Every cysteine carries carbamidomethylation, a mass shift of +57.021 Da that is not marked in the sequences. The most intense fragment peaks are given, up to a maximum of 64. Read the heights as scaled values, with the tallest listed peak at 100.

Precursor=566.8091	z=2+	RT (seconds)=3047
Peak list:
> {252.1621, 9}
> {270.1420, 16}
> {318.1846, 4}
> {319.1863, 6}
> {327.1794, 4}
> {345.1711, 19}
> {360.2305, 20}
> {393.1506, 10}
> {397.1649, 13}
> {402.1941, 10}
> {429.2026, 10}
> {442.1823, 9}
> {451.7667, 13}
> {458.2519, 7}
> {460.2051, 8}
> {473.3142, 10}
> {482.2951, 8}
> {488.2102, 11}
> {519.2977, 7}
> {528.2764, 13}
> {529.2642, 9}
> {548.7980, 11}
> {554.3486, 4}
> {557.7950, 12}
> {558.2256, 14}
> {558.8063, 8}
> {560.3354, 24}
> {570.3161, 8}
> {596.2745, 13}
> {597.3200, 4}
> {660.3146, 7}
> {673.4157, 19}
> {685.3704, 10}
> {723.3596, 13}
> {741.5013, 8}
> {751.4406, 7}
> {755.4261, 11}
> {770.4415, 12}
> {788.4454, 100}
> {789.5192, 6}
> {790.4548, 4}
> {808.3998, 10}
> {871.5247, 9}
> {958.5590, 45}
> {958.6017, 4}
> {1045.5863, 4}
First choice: SSGIDLSNVLK
Assignment confidence: firm
Share of listed intensity explained: 46%
Backbone bonds with an ion: 6 of 10
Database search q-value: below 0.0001
Neutral mass: 1131.604 Da
Residues the ladder does not order: G3-I4, N8-K11
Fragment annotation:
345.1711  b4
442.1823  b5-H2O
460.2051  b5
473.3142  y4
557.7950  precursor-H2O++
560.3354  y5
660.3146  b7
673.4157  y6
770.4415  y7-H2O
788.4454  y7
958.5590  y9
1045.5863  y10

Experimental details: Peptides were produced with trypsin as the protease.